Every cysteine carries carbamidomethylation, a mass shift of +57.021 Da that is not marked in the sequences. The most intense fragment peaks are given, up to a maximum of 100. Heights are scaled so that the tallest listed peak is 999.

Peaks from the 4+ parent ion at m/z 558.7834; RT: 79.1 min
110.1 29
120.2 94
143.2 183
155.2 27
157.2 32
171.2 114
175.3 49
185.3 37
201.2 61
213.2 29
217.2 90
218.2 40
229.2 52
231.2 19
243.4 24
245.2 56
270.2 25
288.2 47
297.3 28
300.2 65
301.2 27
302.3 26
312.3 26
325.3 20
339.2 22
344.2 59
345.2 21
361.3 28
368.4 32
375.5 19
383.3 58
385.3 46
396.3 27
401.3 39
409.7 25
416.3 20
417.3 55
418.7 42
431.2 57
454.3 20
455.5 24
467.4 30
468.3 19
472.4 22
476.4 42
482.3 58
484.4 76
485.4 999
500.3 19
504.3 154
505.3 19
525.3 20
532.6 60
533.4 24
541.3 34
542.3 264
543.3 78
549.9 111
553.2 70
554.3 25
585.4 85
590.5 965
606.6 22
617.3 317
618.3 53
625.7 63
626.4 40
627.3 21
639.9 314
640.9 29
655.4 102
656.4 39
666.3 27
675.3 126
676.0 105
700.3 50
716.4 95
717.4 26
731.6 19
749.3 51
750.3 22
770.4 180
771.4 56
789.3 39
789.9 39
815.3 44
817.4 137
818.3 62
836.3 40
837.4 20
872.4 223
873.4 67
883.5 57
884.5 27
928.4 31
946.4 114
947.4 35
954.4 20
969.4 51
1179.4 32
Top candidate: HYDHPVSPMDVALDIGPGLAK, probability 99%
Modified residues: none; Formula: C100H154N26O30S; Precursor error: +0.0 ppm; Matched intensity: 45%; Bonds covered: 11 of 20; Observed mass: 2231.104 Da; Order taken from the database: H1-D3, P5-V6, P8-D10, P17-K21
Ion assignments:
485.4	y5
542.3	y6
655.4	y7
770.4	y8
883.5	y9
416.3	b3
553.2	b4
749.3	b6
836.3	b7
1179.4	b10
590.5	b10 2+
639.9	b11 2+
675.3	b12 2+
543.3	y6 iso1
554.3	b4 iso1
656.4	y7 iso1
750.3	b6 iso1
771.4	y8 iso1
837.4	b7 iso1
884.5	y9 iso1

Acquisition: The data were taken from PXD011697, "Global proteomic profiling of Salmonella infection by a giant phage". Taxon: Salmonella phage SPN3US. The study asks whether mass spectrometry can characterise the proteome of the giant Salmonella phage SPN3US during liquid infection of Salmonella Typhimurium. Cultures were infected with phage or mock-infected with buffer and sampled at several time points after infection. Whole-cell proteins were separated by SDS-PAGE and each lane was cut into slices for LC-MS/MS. Conditions of this sample: material: cells; medium: M9CA medium with glucose. Cleavage enzyme: trypsin. Source instrument: Orbitrap Fusion Lumos. Expect fragment mass errors of up to 0.5 m/z.